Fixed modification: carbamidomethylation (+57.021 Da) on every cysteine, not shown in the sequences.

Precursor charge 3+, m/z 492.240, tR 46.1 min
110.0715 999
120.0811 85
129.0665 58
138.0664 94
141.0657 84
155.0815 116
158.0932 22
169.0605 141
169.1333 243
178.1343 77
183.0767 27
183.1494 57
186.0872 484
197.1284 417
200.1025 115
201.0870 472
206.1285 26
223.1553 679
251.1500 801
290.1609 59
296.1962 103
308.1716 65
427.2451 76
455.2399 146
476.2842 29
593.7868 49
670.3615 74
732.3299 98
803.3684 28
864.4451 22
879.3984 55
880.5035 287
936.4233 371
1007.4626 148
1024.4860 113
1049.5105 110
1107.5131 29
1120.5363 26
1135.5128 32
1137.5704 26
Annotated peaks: b(2) at 251.1500; b(3) at 308.1716; b(4) at 455.2399; b(10)^2 at 593.7868; y(2)-18 at 200.1025; y(2)-17 at 201.0870; b(3)-18 at 290.1609; a(2) at 223.1553; a(4) at 427.2451; PFRSED internal at 732.3299; H immonium at 110.0715; F immonium at 120.0811
Leading candidate: HLGFPFRSEDAQA, 0.90
PTMs: none
Cleavages seen: 4 of 12
Source protein: 50S ribosomal protein L5 (rplE, A0ACD4B3S2)
Position in protein: 184-196

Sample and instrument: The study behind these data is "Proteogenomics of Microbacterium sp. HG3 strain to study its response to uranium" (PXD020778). Species of origin: Microbacterium sp. Recorded for this sample: strain: HG3. Enzymatic digestion was performed using trypsin. Data acquired on Q Exactive HF.